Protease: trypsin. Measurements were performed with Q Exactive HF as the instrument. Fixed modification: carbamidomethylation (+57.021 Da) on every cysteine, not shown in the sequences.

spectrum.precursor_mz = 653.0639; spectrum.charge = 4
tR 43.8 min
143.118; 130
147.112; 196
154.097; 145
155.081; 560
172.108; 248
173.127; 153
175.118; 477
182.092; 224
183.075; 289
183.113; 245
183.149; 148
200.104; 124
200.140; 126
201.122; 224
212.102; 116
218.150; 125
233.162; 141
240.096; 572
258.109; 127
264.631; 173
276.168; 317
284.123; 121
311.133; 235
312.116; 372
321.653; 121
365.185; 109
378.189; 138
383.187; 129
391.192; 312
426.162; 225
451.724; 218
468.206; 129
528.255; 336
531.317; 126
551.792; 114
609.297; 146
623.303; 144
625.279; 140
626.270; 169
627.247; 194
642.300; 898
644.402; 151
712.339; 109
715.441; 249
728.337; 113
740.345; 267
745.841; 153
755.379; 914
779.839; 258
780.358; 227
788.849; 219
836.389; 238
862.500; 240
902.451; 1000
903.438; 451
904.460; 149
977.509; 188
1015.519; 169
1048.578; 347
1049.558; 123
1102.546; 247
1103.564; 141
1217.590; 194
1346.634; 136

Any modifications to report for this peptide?
No modifications to list.

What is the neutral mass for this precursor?
Mass (neutral) 2608.226 Da, computed as (m/z − 1.00728) × 4.

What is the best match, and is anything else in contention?
QAEVCGIHTGPLEDSLFLNHSER (confidence 99%)

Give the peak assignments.
155.081: GP internal
172.108: a2
173.127: SL-CO internal
175.118: y1
182.092: b2-H2O
183.075: b2-NH3
183.113: SL-H2O internal
200.104: b2
201.122: SL internal
264.631: y4^2+
311.133: b3-H2O
312.116: b3-NH3
321.653: y5^2+
378.189: y6^2+
391.192: y3
451.724: y7^2+
528.255: y4
551.792: y9^2+
609.297: y10^2+
623.303: b12-H2O^2+
625.279: y5-NH3
627.247: b6-H2O
642.300: y5
740.345: b20^3+
745.841: b14-NH3^2+
755.379: y6
788.849: b15-H2O^2+
902.451: y7
1015.519: y8
1102.546: y9
1217.590: y10
1346.634: y11

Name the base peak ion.
m/z 902.451 = y7; the last 7 residues (FLNHSER), charge 1+.

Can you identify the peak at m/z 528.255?
The identity of the m/z 528.255 peak is y4: the last 4 residues (HSER), charge 1+.